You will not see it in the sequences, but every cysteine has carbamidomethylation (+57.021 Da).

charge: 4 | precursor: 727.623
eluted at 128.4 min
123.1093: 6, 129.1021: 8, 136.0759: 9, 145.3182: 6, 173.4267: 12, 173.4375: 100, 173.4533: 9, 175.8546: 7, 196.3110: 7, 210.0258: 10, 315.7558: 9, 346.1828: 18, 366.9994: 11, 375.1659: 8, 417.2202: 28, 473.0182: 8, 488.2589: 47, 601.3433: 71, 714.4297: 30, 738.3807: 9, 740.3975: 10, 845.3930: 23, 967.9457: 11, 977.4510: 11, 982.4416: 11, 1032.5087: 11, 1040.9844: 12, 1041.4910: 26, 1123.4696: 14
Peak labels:
  136.08 imm. Y
  346.18 y3
  417.22 y4
  488.26 y5
  601.34 y6
  714.43 y7
  845.39 b7
  967.95 b17-H2O++
  1040.98 b18++
  1041.49 b18++ isotope
  1123.47 b9
Sequence: DKAEQCIYDLAFKPDGTQLILAAGNR
Confidence: 0.90
Close rivals: -
Share of listed intensity explained: 54% | Bonds covered: 8 of 25 | Protein match: Intraflagellar transport protein 122 homolog (Ift122, Q6NWV3) | Location: 9-34 | Species: Mus musculus | Precursor neutral mass: 2906.463 Da | Order not fixed by the main ion series: D1-I7, Y8-D9, L10-Q18, G24-R26

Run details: Sampled organism(s): Mus musculus. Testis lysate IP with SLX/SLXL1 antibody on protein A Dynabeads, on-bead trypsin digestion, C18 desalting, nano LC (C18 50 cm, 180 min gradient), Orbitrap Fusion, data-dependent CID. The sample: material: testis lysate; treatment: SLX/SLXL1 antibody immunoprecipitation. The digest was prepared with trypsin. Fragmentation by HCD.